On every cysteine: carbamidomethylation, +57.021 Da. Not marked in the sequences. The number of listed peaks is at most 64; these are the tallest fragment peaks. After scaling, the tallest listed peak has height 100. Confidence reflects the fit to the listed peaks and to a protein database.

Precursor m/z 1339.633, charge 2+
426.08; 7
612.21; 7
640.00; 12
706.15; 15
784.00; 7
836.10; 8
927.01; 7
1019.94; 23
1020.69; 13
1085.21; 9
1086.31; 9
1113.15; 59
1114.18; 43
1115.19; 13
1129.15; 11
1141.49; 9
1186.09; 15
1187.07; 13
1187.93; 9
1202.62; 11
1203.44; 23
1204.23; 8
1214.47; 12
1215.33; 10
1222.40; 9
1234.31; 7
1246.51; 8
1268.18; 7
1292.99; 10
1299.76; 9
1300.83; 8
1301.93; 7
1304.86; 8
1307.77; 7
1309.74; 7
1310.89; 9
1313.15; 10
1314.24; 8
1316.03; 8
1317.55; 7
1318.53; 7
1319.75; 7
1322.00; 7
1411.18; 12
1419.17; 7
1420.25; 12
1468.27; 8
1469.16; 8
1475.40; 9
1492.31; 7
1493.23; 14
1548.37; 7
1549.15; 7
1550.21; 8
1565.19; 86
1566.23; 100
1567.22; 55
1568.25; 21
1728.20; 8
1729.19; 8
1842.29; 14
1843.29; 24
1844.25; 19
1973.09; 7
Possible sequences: {"WPLGWPVGGYPGPQGPYYCGVGADK": "75%", "WPIGWPVGGYPGPQGPYYCGVGADK": "20%"}
The sequence fits with Ile and with Leu.
Peak annotations, assuming the first: 426.08 a4, 612.21 a5, 640.00 b5, 706.15 y7 or y13 2+, 836.10 b7, 1019.94 y20 2+, 1085.21 a10, 1113.15 b10, 1114.18 b10 isotope, 1129.15 y10, 1141.49 y22 2+, 1186.09 y11, 1187.07 y11 isotope, 1246.51 y24 2+, 1411.18 y13, 1468.27 y14, 1469.16 y14 isotope, 1475.40 b14-NH3, 1492.31 b14, 1548.37 y15-NH3

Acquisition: Untargeted LC-MS runs of samples labelled Opuntia (prickly pear cactus), in two groups coded E and EndoR that were acquired on different occasions. The protease used was trypsin. Fragmentation by CID. Fragment tolerance: 0.5 m/z.